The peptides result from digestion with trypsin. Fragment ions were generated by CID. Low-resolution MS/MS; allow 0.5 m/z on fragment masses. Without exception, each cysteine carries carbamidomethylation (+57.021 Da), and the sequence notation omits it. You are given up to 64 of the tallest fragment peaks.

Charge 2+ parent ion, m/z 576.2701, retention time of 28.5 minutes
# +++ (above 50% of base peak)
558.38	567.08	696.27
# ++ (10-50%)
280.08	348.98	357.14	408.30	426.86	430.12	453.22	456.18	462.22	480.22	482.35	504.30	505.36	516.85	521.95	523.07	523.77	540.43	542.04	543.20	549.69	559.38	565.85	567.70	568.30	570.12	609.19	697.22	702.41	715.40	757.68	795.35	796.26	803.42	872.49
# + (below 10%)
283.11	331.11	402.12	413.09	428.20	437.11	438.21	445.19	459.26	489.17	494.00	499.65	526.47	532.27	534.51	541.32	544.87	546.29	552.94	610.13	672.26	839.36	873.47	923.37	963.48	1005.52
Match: LDQVSEMSSR 0.99
Modified residues: none
Molecular formula: C45H78N14O19S
Precursor error: -2.8 ppm
Bonds covered: 6 of 9
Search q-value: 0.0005
Assigned peaks:
  480.22 y4
  609.19 y5
  696.27 y6
  795.35 y7
  923.37 y8
  357.14 b3
  456.18 b4
  543.20 b5
  672.26 b6
  803.42 b7
  331.11 y3-H2O
  438.21 b4-H2O
  428.20 a4
  462.22 y8++ or y4-H2O
  567.08 precursor-H2O++
  610.13 y5 isotope
  697.22 y6 isotope
  796.26 y7 isotope